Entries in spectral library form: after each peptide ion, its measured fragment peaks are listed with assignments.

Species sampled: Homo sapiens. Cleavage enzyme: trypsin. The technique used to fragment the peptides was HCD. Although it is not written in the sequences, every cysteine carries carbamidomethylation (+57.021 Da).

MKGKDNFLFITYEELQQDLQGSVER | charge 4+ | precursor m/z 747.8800
peak 101.071 I=17 imm(Q)
peak 102.055 I=11 imm(E)
peak 104.053 I=8 imm(M)
peak 110.072 I=17
peak 120.081 I=100 imm(F)
peak 129.065 I=6
peak 129.102 I=35
peak 130.065 I=4
peak 130.086 I=4
peak 131.118 I=4
peak 133.043 I=4
peak 136.076 I=37 imm(Y)
peak 141.102 I=3
peak 143.118 I=9
peak 147.112 I=12
peak 155.080 I=3
peak 155.117 I=4
peak 157.133 I=14
peak 158.092 I=4 y1-NH3
peak 159.078 I=3
peak 159.092 I=12
peak 169.134 I=7
peak 171.077 I=3
peak 171.113 I=4
peak 173.127 I=15
peak 175.118 I=24 y1
peak 183.113 I=3
peak 183.149 I=4
peak 185.092 I=7
peak 185.128 I=12
peak 187.144 I=4
peak 197.129 I=16
peak 199.107 I=2
peak 199.180 I=4
peak 201.086 I=3
peak 201.123 I=7
peak 215.139 I=12
peak 216.097 I=3
peak 217.136 I=3
peak 226.120 I=4
peak 227.102 I=3
peak 229.118 I=4
peak 229.154 I=4
peak 230.114 I=7
peak 231.096 I=3
peak 233.164 I=12
peak 237.122 I=8 y4-NH3++
peak 239.112 I=3
peak 240.097 I=7
peak 242.150 I=13
peak 243.133 I=4
peak 244.092 I=7
peak 244.164 I=3
peak 245.130 I=3
peak 254.148 I=2
peak 257.124 I=4
peak 259.092 I=4
peak 261.160 I=4
peak 265.118 I=11
peak 268.165 I=33
peak 281.113 I=8
peak 286.175 I=11
peak 287.135 I=3 y2-NH3
peak 293.112 I=4
peak 304.163 I=4 y2
peak 326.170 I=4
peak 340.185 I=4
peak 343.232 I=7
peak 355.124 I=3
peak 358.171 I=4 internal-KDN
peak 367.233 I=9
peak 370.206 I=4 internal-LQQ
peak 423.224 I=3
peak 490.267 I=3 y4
peak 527.285 I=4
peak 547.283 I=33 y5
peak 593.308 I=3
peak 597.819 I=3 b10++
peak 658.307 I=8 y6-NH3
peak 674.314 I=2
peak 675.339 I=26 y6
peak 680.446 I=3
peak 697.349 I=11
peak 753.391 I=2
peak 788.424 I=20 y7
peak 793.404 I=3 a7
peak 821.388 I=3 b7
peak 896.447 I=2
peak 903.451 I=17 y8
peak 904.442 I=4
peak 905.490 I=3
peak 906.464 I=3 b15-H2O++
peak 918.434 I=3
peak 934.473 I=3 b8
peak 935.487 I=3
peak 995.519 I=3
peak 1029.544 I=3
peak 1031.509 I=15 y9
peak 1081.542 I=7 b9
peak 1159.548 I=4
Certainty: probable, 90%

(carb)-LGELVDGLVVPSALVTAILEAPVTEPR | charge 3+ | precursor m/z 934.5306
peak 102.055 I=5 imm(E)
peak 120.081 I=42
peak 129.102 I=23 a1
peak 133.086 I=11
peak 136.076 I=20
peak 143.118 I=5 internal-GL-CO
peak 147.112 I=19
peak 157.097 I=23 b1
peak 159.091 I=5
peak 171.113 I=5 internal-GL
peak 171.138 I=4
peak 175.119 I=20 y1
peak 185.092 I=4 internal-PS
peak 185.165 I=5
peak 187.071 I=21 internal-GE
peak 201.123 I=6 internal-VT
peak 214.119 I=15 b2
peak 228.134 I=6
peak 238.119 I=7 internal-PSA-H2O
peak 242.150 I=6
peak 244.092 I=13
peak 244.165 I=5
peak 254.150 I=4
peak 256.128 I=6 internal-PSA
peak 258.144 I=4
peak 270.181 I=6 internal-GLV
peak 272.172 I=42 y2
peak 286.140 I=16 internal-DGL
peak 300.155 I=36 internal-GEL
peak 301.114 I=5
peak 341.218 I=16
peak 343.161 I=100 b3
peak 346.138 I=5
peak 369.212 I=21 internal-PSAL
peak 385.208 I=29 internal-LVDG
peak 401.215 I=6 y3
peak 428.251 I=4 a4
peak 440.285 I=6
peak 448.180 I=4
peak 456.244 I=97 b4
peak 468.283 I=27 internal-PSALV
peak 484.271 I=5
peak 514.253 I=10
peak 551.312 I=6
peak 555.315 I=42 b5
peak 561.263 I=6
peak 567.352 I=6
peak 569.339 I=5
peak 571.273 I=5
peak 622.352 I=12
peak 640.365 I=11
peak 684.350 I=11
peak 698.383 I=90 y6
peak 721.412 I=4
peak 727.361 I=34 b7
peak 735.439 I=5
peak 753.442 I=12
peak 768.463 I=4
peak 769.421 I=66 y7
peak 782.464 I=5
peak 783.408 I=6
peak 793.404 I=11
peak 812.448 I=5 a8
peak 836.913 I=17
peak 837.425 I=6
peak 839.499 I=5
peak 840.451 I=27 b8
peak 841.443 I=6
peak 848.519 I=6
peak 852.509 I=4
peak 879.420 I=5
peak 882.487 I=13
peak 883.476 I=6
peak 894.426 I=12
peak 898.463 I=72 y8
peak 900.777 I=4
peak 939.508 I=6 b9
peak 950.968 I=5
peak 951.469 I=12
peak 995.575 I=5
peak 1007.513 I=6
peak 1011.547 I=59 y9
peak 1013.536 I=6
peak 1059.554 I=5
peak 1064.528 I=6
peak 1065.036 I=28
peak 1121.076 I=15
peak 1124.630 I=29 y10
peak 1177.604 I=6
peak 1178.109 I=14
peak 1178.591 I=4
peak 1195.620 I=22
peak 1207.613 I=12
peak 1279.663 I=5
peak 1294.624 I=5
peak 1296.708 I=30 y12
peak 1395.780 I=6 y13
peak 1396.764 I=13
peak 1508.835 I=4
peak 1763.958 I=12
Certainty: confident, 99%

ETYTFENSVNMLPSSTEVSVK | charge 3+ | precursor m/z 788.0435
peak 169.098 I=2
peak 173.129 I=2
peak 175.119 I=2
peak 185.092 I=2 internal-PS
peak 187.145 I=2
peak 201.123 I=6
peak 212.102 I=1
peak 213.087 I=2 b2-H2O
peak 231.097 I=2 b2
peak 246.091 I=1 internal-NM
peak 270.145 I=1
peak 301.152 I=2 internal-NSV
peak 333.214 I=4 y3
peak 351.203 I=1
peak 359.173 I=2 internal-NML
peak 376.149 I=2 b3-H2O
peak 378.175 I=1
peak 384.187 I=1
peak 430.192 I=2 internal-ENSV
peak 432.282 I=4 y4
peak 450.793 I=1
peak 459.187 I=7
peak 467.249 I=19 y9++
peak 477.196 I=2 b4-H2O
peak 483.257 I=2
peak 487.271 I=1
peak 502.211 I=4
peak 524.292 I=2
peak 544.239 I=2
peak 561.232 I=2
peak 561.324 I=1 y5
peak 597.277 I=1
peak 601.282 I=6 internal-PSSTEV
peak 606.259 I=5
peak 607.255 I=1
peak 625.264 I=2
peak 637.312 I=1
peak 647.299 I=2
peak 652.299 I=2
peak 661.303 I=2
peak 662.063 I=2
peak 662.379 I=2 y6
peak 670.303 I=1
peak 675.276 I=2
peak 677.083 I=2
peak 679.341 I=2
peak 684.085 I=1
peak 684.339 I=2
peak 688.326 I=2
peak 698.312 I=1
peak 701.443 I=2
peak 716.118 I=2
peak 716.875 I=2
peak 717.365 I=4
peak 735.695 I=4
peak 749.406 I=6 y7
peak 753.314 I=2 b6-H2O
peak 760.051 I=6
peak 763.361 I=2
peak 781.388 I=4
peak 799.886 I=1
peak 806.396 I=2
peak 820.403 I=2
peak 822.351 I=2
peak 831.425 I=2
peak 836.437 I=8 y8
peak 855.430 I=2
peak 859.372 I=7
peak 864.929 I=1
peak 874.456 I=2
peak 874.932 I=1
peak 887.404 I=3
peak 901.449 I=2
peak 902.462 I=2
peak 907.446 I=2
peak 910.469 I=2
peak 915.472 I=6 y9-H2O
peak 919.374 I=2
peak 930.426 I=2
peak 933.487 I=100 y9
peak 949.492 I=2
peak 950.470 I=2
peak 954.381 I=5 b8-H2O
peak 956.398 I=1
peak 1011.449 I=2
peak 1016.522 I=2
peak 1046.578 I=7 y10
peak 1053.453 I=2 b9-H2O
peak 1055.492 I=2
peak 1103.032 I=6
peak 1103.531 I=12
peak 1168.501 I=2
peak 1183.046 I=2
peak 1185.516 I=8 b10
peak 1241.590 I=2
peak 1291.630 I=4
peak 1292.652 I=2
peak 1298.540 I=2 b11-H2O
peak 1299.529 I=2 b11-NH3
peak 1316.547 I=6 b11
Certainty: confident, 99%